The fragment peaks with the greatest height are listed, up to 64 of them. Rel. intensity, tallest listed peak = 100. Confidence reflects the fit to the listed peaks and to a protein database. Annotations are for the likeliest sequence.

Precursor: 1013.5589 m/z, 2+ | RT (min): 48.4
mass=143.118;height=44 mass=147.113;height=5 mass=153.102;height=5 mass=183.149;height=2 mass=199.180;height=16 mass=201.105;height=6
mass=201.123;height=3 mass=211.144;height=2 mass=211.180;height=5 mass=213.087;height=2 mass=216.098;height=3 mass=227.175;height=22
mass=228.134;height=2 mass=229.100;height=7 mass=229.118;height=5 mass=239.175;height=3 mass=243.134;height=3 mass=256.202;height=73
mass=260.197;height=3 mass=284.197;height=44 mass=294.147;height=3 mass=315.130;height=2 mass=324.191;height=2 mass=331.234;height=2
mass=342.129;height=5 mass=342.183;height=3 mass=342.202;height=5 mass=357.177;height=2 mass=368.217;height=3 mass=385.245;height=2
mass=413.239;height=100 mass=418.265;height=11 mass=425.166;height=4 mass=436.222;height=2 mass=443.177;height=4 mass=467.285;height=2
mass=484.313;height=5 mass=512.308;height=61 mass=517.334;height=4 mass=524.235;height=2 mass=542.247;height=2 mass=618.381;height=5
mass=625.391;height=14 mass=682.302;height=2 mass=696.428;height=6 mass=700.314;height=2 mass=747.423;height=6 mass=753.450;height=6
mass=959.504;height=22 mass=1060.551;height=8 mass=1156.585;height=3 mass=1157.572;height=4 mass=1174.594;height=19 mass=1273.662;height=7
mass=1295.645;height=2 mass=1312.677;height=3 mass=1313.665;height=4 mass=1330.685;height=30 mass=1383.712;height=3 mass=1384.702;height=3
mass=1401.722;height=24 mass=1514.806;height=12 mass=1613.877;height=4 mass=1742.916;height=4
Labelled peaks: 147.113 (y1), 260.197 (y2), 331.234 (y3), 418.265 (y4), 517.334 (y5), 618.381 (y6), 747.423 (y7), 959.504 (y9), 1060.551 (y10), 1174.594 (y11), 1273.662 (y12), 1330.685 (y13), 1401.722 (y14), 1514.806 (y15), 1613.877 (y16), 1742.916 (y17), 284.197 (b2), 413.239 (b3), 512.308 (b4), 625.391 (b5), 696.428 (b6), 753.450 (b7), 1156.585 (y11-H2O), 1157.572 (y11-NH3), 1312.677 (y13-H2O), 1313.665 (y13-NH3), 1383.712 (y14-H2O), 1384.702 (y14-NH3), 143.118 (a1), 256.202 (a2), 385.245 (a3), 484.313 (a4), 201.123 (int TV), 213.087 (int PD), 216.098 (int NT), 228.134 (int AGV), 229.118 (int EV), 243.134 (int IE), 324.191 (int IEV-H2O), 342.129 (int PDE), 342.202 (int IEV), 443.177 (int TPDE), 542.247 (int PDETV)
Top candidate: [+57.0215]-LIEVIAGVNTPDETVSAIK - 0.75
Measured neutral mass: 2025.103 Da

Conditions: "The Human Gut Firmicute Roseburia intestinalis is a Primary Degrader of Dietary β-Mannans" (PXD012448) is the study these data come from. The sample analysed here came from Roseburia intestinalis L1-82. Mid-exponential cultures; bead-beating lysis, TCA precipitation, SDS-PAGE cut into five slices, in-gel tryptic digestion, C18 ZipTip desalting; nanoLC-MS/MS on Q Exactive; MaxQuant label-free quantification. Sample conditions: strain: L1-82; genome: PRJNA30005; medium: YCFA with 0.5% glucose; time: mid-exponential phase. Protein digestion was performed with trypsin. Instrument: Q Exactive (fragmentation by HCD).